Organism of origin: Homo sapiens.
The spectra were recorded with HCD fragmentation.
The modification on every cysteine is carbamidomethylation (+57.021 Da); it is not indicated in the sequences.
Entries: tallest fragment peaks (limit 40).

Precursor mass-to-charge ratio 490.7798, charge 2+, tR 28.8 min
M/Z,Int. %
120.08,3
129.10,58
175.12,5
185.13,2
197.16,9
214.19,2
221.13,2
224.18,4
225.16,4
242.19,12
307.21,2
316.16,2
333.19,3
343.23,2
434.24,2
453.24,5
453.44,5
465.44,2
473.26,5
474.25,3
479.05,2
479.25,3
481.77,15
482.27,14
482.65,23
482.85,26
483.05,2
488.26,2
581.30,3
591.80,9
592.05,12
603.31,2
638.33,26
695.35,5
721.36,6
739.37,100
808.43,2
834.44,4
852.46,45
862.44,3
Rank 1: KLTFGTGTR
Confidence in the match: 0.98
Mods: none | Molecular formula: C43H73N13O13 | Theoretical neutral mass: 979.5451 Da | Share of listed intensity explained: 57% | Cleavages seen: 6 of 8 | Precursor neutral mass: 979.545 Da
Peaks accounted for:
  120.08 imm(F)
  175.12 y1
  214.19 a2
  224.18 b2-H2O
  225.16 b2-NH3
  242.19 b2
  316.16 y3-NH3
  333.19 y3
  343.23 b3
  434.24 y4
  481.77 p-H2O²⁺
  482.27 p-NH3²⁺
  638.33 y6
  721.36 y7-H2O
  739.37 y7
  834.44 y8-H2O
  852.46 y8